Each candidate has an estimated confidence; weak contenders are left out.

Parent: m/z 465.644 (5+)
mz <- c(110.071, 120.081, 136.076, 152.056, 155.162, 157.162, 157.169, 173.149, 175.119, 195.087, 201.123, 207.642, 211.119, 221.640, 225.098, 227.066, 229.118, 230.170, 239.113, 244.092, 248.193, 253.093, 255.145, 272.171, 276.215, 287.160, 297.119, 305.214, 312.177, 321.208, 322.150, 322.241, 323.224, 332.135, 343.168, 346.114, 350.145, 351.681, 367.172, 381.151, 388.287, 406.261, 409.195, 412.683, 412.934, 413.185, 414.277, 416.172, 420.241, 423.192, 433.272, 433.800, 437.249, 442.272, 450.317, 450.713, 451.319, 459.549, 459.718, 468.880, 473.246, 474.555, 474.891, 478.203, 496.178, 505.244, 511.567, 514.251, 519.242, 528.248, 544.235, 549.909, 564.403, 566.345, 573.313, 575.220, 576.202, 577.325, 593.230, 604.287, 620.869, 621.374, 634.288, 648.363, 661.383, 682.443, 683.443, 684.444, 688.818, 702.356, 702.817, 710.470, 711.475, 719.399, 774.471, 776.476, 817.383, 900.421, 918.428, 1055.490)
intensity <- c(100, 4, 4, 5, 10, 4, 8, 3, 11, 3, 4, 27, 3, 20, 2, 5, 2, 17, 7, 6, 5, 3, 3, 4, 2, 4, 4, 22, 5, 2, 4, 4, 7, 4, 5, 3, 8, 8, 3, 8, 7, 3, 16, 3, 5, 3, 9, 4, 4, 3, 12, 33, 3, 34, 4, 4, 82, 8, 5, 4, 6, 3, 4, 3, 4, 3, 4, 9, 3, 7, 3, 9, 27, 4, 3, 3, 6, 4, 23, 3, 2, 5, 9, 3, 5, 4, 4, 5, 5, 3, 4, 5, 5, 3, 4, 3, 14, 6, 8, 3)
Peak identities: 451.319 y1 +K[+304.2071]; 564.403 y2 +L; 442.272 b1 +[+304.2071]-H; 221.640 b1 2+; 573.313 b2 +M; 287.160 b2 2+; 702.356 b3 +E; 351.681 b3 2+; 817.383 b4 +D; 409.195 b4 2+; 918.428 b5 +T; 459.718 b5 2+; 1055.490 b6 +H; 528.248 b6 2+; 634.288 b8 2+ +PD; 423.192 b8 3+; 702.817 b9 2+ +H; 468.880 b9 3+; 511.567 b10 3+ +Q; 549.909 b11 3+ +D; 900.421 b5-H2O; 450.713 b5-H2O 2+; 519.242 b6-H2O 2+; 414.277 a1; 201.123 int(DI-CO); 211.119 int(TH-CO); 225.098 int(DH-CO); 229.118 int(DI); 239.113 int(TH); 244.092 int(QD); 253.093 int(DH); 350.145 int(HPD); 381.151 int(DHQ); 478.203 int(PDHQ); 496.178 int(DHQD); 593.230 int(PDHQD); 110.071 immonium H; 305.214 cleaved tag
Suggested sequence: [+304.2071]-HMEDTHPDHQDILK[+304.2071] - confident, 99%
PTMs: a TMTpro tag on the N-terminus and a TMTpro tag on K14 | Monoisotopic mass: 2323.1876 Da | Bonds covered: 12 of 13 | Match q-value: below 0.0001 | Protein: Rho guanine nucleotide exchange factor 6 (ARHGEF6, Q15052) | Residues whose order the peaks leave open: P7-D8

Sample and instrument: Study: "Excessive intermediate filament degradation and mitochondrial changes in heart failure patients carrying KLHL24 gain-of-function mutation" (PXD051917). Species: Homo sapiens. The proteins were cleaved with trypsin. Tandem mass spectra were obtained on Orbitrap Exploris 480 by means of HCD fragmentation.